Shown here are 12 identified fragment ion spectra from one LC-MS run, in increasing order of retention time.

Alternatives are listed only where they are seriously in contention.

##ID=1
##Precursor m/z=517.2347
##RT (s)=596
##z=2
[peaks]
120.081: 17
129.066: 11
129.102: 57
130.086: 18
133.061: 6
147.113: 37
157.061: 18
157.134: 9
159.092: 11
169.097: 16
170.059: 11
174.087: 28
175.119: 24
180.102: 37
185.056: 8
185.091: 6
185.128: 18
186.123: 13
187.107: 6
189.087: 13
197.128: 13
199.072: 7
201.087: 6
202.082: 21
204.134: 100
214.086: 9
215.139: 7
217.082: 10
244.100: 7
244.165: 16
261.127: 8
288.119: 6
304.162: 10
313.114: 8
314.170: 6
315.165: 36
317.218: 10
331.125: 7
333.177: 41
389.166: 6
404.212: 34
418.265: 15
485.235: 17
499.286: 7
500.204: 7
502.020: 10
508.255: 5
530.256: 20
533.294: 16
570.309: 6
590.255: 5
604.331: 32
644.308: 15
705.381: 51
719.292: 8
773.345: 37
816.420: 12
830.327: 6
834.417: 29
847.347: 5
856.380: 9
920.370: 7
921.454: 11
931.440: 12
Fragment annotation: 773.345 (y6), 175.119 (y1), 530.256 (y4), 485.235 (precursor-CH4SO++), 644.308 (y5), 197.128 (b2-CH4SO), 304.162 (y2), 856.380 (y7-CH4SO), 261.127 (b2), 920.370 (y7)
Plausible peptides: {"LM(+15.99)ENPEER": 0.90}
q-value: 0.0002
Source protein: (thale cress) hypothetical protein (AXX17_At1g61270, A0A178W1I8)
Precursor neutral mass: 1032.455 Da

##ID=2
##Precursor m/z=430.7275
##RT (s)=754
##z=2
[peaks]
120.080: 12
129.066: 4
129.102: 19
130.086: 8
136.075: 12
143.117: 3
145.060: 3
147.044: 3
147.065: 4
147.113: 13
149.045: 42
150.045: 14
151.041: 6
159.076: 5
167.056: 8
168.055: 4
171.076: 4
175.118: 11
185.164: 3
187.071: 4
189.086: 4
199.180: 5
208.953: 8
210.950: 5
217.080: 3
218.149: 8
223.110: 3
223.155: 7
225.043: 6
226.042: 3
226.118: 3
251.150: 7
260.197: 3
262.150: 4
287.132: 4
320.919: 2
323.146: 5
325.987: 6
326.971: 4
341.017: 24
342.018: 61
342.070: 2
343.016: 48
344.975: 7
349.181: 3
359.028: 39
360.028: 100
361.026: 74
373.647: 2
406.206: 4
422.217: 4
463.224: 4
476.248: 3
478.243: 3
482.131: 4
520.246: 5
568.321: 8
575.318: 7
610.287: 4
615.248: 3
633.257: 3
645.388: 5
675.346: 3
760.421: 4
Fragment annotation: 175.118 (y1), 575.318 (y5), 159.076 (a2), 187.071 (b2), 422.217 (precursor-NH3++), 476.248 (y4)
Plausible peptides: {"DAVVEATR": 0.90}
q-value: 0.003
Precursor neutral mass: 859.440 Da

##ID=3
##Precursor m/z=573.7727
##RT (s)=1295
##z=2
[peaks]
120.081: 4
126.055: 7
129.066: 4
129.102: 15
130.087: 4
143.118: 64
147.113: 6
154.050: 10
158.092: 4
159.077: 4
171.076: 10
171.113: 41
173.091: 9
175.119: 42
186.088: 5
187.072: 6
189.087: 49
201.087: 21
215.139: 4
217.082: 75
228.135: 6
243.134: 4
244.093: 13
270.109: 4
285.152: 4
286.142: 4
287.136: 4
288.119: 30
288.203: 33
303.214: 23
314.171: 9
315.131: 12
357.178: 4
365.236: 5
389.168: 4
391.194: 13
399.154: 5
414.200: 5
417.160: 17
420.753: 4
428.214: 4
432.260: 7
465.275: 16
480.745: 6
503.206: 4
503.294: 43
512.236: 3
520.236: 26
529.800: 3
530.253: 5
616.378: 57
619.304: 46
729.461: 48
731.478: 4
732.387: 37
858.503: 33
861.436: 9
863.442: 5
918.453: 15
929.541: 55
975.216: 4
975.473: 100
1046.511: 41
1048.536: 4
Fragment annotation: 175.119 (y1), 391.194 (y3), 244.093 (b2), 428.214 (b4), 158.092 (y1-NH3), 357.178 (b3)
Plausible peptides: {"ENIAVDNESR": 0.90}
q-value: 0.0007
Precursor neutral mass: 1145.531 Da
Probably mixed in: VAGGEIVESER, 2+, precursor 573.29. Ions: 171.113 (b2), 228.135 (b3), 414.200 (b5), 520.236 (y4), 619.304 (y5), 732.387 (y6), 861.436 (y7), 918.453 (y8), 975.473 (y9), 1046.511 (y10)

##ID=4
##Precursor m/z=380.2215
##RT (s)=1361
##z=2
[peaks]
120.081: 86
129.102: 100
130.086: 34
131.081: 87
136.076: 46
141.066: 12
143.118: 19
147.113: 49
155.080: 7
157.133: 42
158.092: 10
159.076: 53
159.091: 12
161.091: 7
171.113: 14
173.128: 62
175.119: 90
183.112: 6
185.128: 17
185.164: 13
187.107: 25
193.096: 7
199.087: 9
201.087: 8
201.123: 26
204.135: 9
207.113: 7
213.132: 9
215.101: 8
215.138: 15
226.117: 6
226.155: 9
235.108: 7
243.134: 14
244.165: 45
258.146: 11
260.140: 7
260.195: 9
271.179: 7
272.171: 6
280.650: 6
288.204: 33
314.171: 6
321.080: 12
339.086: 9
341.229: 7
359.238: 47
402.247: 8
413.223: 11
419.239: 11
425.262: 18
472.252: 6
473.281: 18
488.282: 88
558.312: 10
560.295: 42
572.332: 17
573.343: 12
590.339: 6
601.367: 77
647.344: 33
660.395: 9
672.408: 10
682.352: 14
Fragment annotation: 175.119 (y1), 488.282 (y4), 131.081 (a2), 601.367 (y5), 159.076 (b2), 359.238 (y3), 244.165 (a3), 288.204 (y2), 141.066 (b2-H2O), 672.408 (y6), 158.092 (y1-NH3), 271.179 (y2-NH3), 341.229 (y3-H2O), 314.171 (ALE internal)
Plausible peptides: {"SALEAIR": 0.95}
Precursor neutral mass: 758.428 Da

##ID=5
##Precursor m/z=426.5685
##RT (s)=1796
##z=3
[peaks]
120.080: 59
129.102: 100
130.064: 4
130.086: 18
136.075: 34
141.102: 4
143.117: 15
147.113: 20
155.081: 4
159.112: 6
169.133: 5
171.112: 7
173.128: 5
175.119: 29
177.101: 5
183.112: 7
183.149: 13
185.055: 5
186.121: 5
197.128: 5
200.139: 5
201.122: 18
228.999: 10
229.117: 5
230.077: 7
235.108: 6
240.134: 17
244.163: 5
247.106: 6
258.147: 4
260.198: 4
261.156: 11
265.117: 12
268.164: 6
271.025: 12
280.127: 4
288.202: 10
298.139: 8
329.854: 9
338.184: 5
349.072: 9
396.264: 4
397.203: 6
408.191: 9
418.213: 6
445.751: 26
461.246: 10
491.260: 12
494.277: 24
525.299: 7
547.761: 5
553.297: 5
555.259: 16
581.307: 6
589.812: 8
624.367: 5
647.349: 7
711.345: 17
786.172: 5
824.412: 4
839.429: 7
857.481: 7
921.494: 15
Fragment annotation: 129.102 (y1-H2O), 120.080 (immonium F), 147.113 (y1), 201.122 (a2), 130.086 (y1-NH3), 711.345 (y6), 555.259 (y4), 921.494 (y8), 491.260 (y4-CH4SO), 261.156 (y2), 461.246 (y8++), 408.191 (y3), 589.812 (y10++), 647.349 (y6-CH4SO), 525.299 (y9++), 268.164 (PLG internal), 581.307 (y10-NH3++), 229.117 (b2), 624.367 (b6)
Plausible peptides: {"VEKPLGVFM(+15.99)NK": 0.99}
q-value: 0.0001
Precursor neutral mass: 1276.684 Da

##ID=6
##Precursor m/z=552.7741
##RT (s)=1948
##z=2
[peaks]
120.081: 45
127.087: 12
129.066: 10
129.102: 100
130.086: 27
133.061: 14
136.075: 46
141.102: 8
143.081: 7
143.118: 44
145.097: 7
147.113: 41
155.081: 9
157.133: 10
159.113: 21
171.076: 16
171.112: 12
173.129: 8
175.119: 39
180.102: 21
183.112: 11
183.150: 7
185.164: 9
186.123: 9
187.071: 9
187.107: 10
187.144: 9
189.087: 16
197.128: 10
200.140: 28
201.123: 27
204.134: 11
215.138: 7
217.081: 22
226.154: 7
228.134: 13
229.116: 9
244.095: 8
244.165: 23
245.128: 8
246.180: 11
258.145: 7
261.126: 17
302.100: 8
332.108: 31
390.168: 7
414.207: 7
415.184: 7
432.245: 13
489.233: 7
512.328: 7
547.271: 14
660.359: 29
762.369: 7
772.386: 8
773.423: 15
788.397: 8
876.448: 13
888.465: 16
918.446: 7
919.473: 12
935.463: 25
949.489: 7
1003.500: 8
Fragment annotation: 129.102 (y1-H2O), 147.113 (y1), 332.108 (b3), 660.359 (y6), 130.086 (y1-NH3), 217.081 (b2), 888.465 (y8), 189.087 (a2), 547.271 (y5), 432.245 (y4), 246.180 (y2), 302.100 (DGE internal), 1003.500 (y9), 415.184 (LDGE internal)
Plausible peptides: {"TDDILDGEVK": 0.99}
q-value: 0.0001
Precursor neutral mass: 1103.534 Da

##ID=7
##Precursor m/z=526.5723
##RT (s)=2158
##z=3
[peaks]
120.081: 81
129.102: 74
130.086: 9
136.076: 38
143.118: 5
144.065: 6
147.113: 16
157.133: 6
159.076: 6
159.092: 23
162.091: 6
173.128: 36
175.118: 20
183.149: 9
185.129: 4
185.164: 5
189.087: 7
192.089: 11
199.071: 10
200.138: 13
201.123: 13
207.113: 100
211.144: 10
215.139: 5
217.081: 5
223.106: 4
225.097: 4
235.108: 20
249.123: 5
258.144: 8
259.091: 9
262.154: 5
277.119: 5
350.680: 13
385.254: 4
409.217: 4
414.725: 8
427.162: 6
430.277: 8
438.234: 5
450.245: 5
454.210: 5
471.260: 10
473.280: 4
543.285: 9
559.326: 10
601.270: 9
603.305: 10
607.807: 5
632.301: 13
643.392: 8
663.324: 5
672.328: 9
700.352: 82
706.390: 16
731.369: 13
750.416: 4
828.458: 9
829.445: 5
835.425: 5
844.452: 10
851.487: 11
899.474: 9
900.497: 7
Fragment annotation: 120.081 (immonium F), 129.102 (y1-H2O), 136.076 (immonium Y), 147.113 (y1), 192.089 (b4++), 130.086 (y1-NH3), 601.270 (b6), 258.144 (y2-NH3), 438.234 (y3), 225.097 (b2)
Plausible peptides: {"SHASFAFNDYYQK": 0.90}
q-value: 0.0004
Precursor neutral mass: 1576.695 Da

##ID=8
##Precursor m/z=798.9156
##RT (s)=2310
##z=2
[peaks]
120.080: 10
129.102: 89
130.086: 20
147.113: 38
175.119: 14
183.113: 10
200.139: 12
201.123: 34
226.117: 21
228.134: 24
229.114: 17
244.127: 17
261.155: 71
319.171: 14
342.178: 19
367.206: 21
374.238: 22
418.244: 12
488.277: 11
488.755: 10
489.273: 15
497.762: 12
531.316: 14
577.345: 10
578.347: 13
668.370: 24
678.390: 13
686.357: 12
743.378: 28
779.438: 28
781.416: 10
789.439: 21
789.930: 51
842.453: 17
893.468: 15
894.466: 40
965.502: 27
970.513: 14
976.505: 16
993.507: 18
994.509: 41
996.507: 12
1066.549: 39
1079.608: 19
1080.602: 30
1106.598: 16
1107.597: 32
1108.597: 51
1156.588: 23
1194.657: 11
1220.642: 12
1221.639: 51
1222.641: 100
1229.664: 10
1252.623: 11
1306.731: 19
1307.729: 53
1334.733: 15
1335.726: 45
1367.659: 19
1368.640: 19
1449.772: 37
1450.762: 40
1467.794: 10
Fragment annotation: 743.378 (y8), 1156.588 (y11), 342.178 (b3), 842.453 (y9), 893.468 (b8-H2O), 175.119 (y1), 970.513 (y10), 686.357 (y7)
Plausible peptides: {"VNQVWQVGPGVSNGR": 0.90}
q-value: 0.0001
Precursor neutral mass: 1595.817 Da
Probably mixed in: VEDGETADTFIVSGR, 2+, precursor 798.38. Ions: 319.171 (y3), 418.244 (y4), 678.390 (y6), 779.438 (y7), 894.466 (y8), 965.502 (y9), 1066.549 (y10), 1252.623 (y12)

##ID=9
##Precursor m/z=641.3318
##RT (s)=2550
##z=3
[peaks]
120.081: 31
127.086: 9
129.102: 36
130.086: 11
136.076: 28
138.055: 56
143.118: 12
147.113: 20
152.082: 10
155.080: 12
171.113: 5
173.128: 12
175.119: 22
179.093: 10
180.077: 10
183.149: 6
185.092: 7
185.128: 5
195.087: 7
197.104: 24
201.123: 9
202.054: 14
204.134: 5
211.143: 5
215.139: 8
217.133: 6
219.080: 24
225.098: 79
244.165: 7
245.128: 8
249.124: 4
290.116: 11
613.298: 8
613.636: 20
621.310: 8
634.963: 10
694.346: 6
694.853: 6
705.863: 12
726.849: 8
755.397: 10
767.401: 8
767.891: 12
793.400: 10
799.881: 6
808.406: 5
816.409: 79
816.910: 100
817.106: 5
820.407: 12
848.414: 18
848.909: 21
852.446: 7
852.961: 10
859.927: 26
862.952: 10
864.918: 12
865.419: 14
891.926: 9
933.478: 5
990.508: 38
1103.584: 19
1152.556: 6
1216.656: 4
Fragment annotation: 990.508 (y9), 129.102 (y1-H2O), 219.080 (b2), 147.113 (y1), 1103.584 (y10), 820.407 (y7), 155.080 (b2-CH4SO), 290.116 (b3), 130.086 (y1-NH3), 767.401 (y14++), 852.446 (y16++), 933.478 (y8), 1216.656 (y11)
Plausible peptides: {"AM(+15.99)AVDTTILGLSKEEAEK": 0.99}
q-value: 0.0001
Precursor neutral mass: 1920.974 Da

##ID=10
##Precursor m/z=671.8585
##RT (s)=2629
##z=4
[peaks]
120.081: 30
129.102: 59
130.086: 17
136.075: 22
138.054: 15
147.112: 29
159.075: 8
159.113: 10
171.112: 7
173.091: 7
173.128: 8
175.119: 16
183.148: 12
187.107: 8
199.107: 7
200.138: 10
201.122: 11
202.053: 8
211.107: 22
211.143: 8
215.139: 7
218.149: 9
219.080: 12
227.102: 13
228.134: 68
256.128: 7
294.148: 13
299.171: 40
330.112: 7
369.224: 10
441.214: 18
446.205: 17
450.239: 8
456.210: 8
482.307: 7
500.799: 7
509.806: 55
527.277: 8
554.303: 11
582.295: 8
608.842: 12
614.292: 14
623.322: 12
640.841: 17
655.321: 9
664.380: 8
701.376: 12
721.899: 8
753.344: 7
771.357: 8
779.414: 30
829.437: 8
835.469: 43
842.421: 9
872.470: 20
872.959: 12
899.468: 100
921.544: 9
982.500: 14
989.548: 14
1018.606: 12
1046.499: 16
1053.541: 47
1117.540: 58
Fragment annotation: 129.102 (y1-H2O), 779.414 (y15++), 147.112 (y1), 872.470 (y17++), 130.086 (y1-NH3), 201.122 (y2-NH3), 200.138 (y2-H2O), 842.421 (b8), 218.149 (y2), 159.075 (b2), 721.899 (y14++), 664.380 (y13++)
Plausible peptides: {"TGDEKPITVSVDDGIRPNTTLSGLAK": 0.90}
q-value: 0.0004
Source protein: 3-ketoacyl-CoA thiolase 1, peroxisomal (KAT1, Q8LF48)
Precursor neutral mass: 2683.405 Da
Probably mixed in: VQAM(+15.99)PTFIFM(+15.99)K, 2+, precursor 672.84. Ions: 228.134 (b2), 294.148 (y2), 299.171 (b3), 441.214 (y3), 446.205 (b4), 899.468 (y7), 1046.499 (y8), 1117.540 (y9)

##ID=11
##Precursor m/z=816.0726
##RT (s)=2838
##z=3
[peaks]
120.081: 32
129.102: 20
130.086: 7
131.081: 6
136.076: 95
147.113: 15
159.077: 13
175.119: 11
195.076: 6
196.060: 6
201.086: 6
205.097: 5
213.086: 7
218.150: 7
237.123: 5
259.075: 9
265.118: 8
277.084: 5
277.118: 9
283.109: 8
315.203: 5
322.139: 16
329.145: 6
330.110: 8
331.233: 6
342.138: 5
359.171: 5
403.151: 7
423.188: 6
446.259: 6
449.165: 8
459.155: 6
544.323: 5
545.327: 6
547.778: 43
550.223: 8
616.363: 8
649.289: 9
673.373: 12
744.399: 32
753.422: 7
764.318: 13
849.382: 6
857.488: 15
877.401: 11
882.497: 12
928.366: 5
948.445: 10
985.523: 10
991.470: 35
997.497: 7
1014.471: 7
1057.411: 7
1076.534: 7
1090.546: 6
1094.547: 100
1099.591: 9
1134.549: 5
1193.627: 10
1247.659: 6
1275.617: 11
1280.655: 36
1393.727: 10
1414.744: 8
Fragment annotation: 120.081 (immonium F), 744.399 (y6), 857.488 (y7), 673.373 (y5), 175.119 (y1), 985.523 (y8), 1099.591 (y9), 259.075 (b2-H2O), 1414.744 (y12), 330.110 (b3-H2O), 1014.471 (b9-H2O), 213.086 (b2-CH4SO), 459.155 (b4-H2O), 329.145 (AEQ internal), 277.084 (b2), 544.323 (y4)
Plausible peptides: {"EM(+15.99)AEQIAKDPAFNQLAEQLQR": 0.90}
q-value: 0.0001
Precursor neutral mass: 2445.196 Da

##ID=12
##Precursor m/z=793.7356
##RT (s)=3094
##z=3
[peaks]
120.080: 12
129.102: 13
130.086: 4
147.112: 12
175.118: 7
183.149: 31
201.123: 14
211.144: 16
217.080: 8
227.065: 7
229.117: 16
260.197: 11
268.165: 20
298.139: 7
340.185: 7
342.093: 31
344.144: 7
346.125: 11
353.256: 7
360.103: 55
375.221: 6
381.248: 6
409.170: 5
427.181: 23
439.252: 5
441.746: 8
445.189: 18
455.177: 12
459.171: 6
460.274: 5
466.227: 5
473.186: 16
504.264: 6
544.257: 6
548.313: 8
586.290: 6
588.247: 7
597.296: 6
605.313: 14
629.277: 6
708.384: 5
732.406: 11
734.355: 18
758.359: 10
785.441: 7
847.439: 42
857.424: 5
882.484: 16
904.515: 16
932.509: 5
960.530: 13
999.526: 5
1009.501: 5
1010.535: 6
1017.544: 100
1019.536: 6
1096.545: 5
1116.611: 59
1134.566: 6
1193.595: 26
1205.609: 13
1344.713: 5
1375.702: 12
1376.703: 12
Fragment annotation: 1193.595 (y10), 229.117 (b2), 201.123 (a2), 1376.703 (y12-CH4SO isotope), 1375.702 (y12-CH4SO), 120.080 (immonium F), 548.313 (y4), 175.118 (y1), 298.139 (b3-H2O), 597.296 (y10++), 1009.501 (y8), 1096.545 (y9)
Plausible peptides: {"VESVSVPLEVM(+15.99)PSGQFEPLYR": 0.90}
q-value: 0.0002
Precursor neutral mass: 2378.185 Da

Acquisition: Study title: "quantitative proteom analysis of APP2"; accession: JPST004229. The origin of the sample is Arabidopsis thaliana. The study examines how Rubisco large subunit (RbcL) in Arabidopsis is processed at its N-terminus by chloroplast aminopeptidases (MetAP1C, AMPP2) and the acetyltransferase GNAT7. It asks how disrupting this pathway affects Rubisco assembly, stimulation and stability. This dataset is a quantitative proteome analysis related to AMPP2. The protease here was trypsin. MS instrument: Orbitrap Exploris 480 | fragmentation: HCD.